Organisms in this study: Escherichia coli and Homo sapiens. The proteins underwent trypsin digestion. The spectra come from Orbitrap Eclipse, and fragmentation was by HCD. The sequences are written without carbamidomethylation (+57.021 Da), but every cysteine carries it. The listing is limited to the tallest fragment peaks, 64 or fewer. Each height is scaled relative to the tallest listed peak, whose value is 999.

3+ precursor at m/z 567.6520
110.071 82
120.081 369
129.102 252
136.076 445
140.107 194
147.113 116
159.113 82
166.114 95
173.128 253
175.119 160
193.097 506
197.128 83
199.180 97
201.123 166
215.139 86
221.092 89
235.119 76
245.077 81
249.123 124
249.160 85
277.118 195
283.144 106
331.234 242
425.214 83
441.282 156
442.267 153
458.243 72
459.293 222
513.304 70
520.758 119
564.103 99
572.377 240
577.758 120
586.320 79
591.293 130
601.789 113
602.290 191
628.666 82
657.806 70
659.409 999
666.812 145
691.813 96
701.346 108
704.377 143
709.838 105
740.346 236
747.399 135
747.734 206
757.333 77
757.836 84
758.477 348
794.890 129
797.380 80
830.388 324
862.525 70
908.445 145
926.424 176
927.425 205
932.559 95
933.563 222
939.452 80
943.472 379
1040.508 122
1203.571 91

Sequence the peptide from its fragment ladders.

Precursor m/z 567.6520 at 3+ works out to 1699.934 Da neutral mass.

Take water plus a proton (19.018) as the start and read the y series from the C-terminus:
y1 147.113: +128.095 = K
y? 331.234: +184.121 = maybe A + L/I; order not shown
y? 459.293: +128.059 = Q
y? 572.377: +113.084 = L/I
y? 659.409: +87.032 = S
y? 758.477: +99.068 = V
From the last y ion to the whole peptide (MH+): 942.46 = residues not identified by this step

b series, reading in from the N-terminus, initial value a proton (1.007):
b? 586.320: +585.313 = residues not identified by this step
b? 701.346: +115.026 = D
b? 830.388: +129.042 = E
b? 943.472: +113.084 = L/I

So far the sequence reads [gap 585.313]DELVSLQ[gap 184.121]K, with masses in place of the unread parts. Leu and Ile weigh the same, so both are written L.

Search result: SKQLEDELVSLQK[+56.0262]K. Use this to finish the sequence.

SKQLE weighs 585.312, for the gap of 585.313.
K[+56.0262] weighs 184.121, for the gap of 184.121.
The whole peptide comes to 1699.936 Da, against 1699.934 measured.

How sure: highly likely
Fragment annotation: 129.102: y1-H2O, 147.113: y1, 331.234: y2, 441.282: y3-H2O, 442.267: y3-NH3, 459.293: y3, 513.304: SLQK[+56.0262] internal, 572.377: y4, 586.320: b5, 659.409: y5, 701.346: b6, 758.477: y6, 830.388: b7, 943.472: b8